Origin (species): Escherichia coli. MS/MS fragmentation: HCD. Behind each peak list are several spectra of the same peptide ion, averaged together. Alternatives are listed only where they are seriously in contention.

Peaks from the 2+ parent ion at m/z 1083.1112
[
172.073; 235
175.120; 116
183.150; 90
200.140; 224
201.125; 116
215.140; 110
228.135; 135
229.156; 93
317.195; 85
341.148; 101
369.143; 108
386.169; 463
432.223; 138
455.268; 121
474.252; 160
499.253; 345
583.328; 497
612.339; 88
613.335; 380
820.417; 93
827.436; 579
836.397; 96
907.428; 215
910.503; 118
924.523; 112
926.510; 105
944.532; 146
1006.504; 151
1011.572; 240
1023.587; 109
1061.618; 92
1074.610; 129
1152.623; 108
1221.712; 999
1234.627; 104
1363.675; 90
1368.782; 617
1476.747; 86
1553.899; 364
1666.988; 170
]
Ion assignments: 175.120 (y1) | 474.252 (y4) | 1011.572 (y9) | 1221.712 (y11) | 1368.782 (y12) | 1553.899 (y14) | 1666.988 (y15) | 172.073 (b1) | 386.169 (b3) | 499.253 (b4) | 612.339 (b5) | 944.532 (b8) | 369.143 (b3-NH3) | 926.510 (b8-H2O) | 1074.610 (p-NH3²⁺) | 455.268 (int(FPLP))
Putative IDs: {"[Carbamyl]-QVDILGKFPLPVEVIPMAR": "99%"}
Modifications: carbamylation on the N-terminus; Molecular formula: C100H165N25O26S; Intensity explained: 53%; Bond coverage: 9 of 18; Protein match: Ribose-5-phosphate isomerase A (rpiA, P0A7Z0); Protein positions: 122-140